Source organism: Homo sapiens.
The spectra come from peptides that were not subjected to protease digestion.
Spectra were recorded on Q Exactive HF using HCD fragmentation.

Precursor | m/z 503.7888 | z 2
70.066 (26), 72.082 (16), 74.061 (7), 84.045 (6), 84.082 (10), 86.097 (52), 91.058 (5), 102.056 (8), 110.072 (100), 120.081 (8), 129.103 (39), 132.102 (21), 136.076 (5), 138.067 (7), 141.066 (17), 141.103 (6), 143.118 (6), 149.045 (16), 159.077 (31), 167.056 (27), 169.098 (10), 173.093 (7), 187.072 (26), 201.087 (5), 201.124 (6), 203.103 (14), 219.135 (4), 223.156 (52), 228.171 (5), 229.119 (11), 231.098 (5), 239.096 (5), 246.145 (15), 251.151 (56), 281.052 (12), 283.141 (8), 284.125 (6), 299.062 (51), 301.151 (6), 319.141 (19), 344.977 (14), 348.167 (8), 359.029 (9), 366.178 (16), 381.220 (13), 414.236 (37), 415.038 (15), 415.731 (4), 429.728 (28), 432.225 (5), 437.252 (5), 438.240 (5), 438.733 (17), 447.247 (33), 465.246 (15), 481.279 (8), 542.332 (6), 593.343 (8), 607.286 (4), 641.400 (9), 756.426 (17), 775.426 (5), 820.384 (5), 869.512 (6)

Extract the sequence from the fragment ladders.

Taking the precursor at m/z 503.7888 with its charge of 2+, we get a neutral mass of 1005.563 Da.

Take water plus a proton (19.018) as the start and read the y series from the C-terminus:
y1 132.102: +113.084 = L/I
y2 246.145: +114.043 = N
y4 414.236: +168.091 = possibly A + P
y5 542.332: +128.096 = K
y6 641.400: +99.068 = V
y7 756.426: +115.026 = D
y8 869.512: +113.086 = L/I
Last y -> MH+ (whole peptide): 137.06 = H

b ladder (N-terminus first), start = proton (1.007):
b2 251.151: +250.144 = possibly H + L/I
b3 366.178: +115.027 = D
b4 465.246: +99.068 = V
b5 593.343: +128.097 = K

Partial sequence: HLDVK[gap 168.091]NL. Mass does not tell L from I, so L stands for either.

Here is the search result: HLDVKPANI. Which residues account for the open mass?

- PA: calculated 168.090, observed 168.091
Total: 1005.561 Da calculated, 1005.563 Da from the precursor.

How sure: very high, 99%
Peaks accounted for: y1 at 132.102, y2 at 246.145, y4 at 414.236, y5 at 542.332, y6 at 641.400, y7 at 756.426, y8 at 869.512, b2 at 251.151, b3 at 366.178, b4 at 465.246, b5 at 593.343, b7++ at 381.220, b8++ at 438.240, y2-NH3 at 229.119, b3-H2O at 348.167, b8-NH3++ at 429.728, a2 at 223.156, a4 at 437.252, internal-PA-CO at 141.103, internal-PA at 169.098, internal-VK at 228.171, internal-PAN at 283.141, immonium P at 70.066, immonium V at 72.082, immonium K-NH3 at 84.082, immonium L/I at 86.097, immonium H at 110.072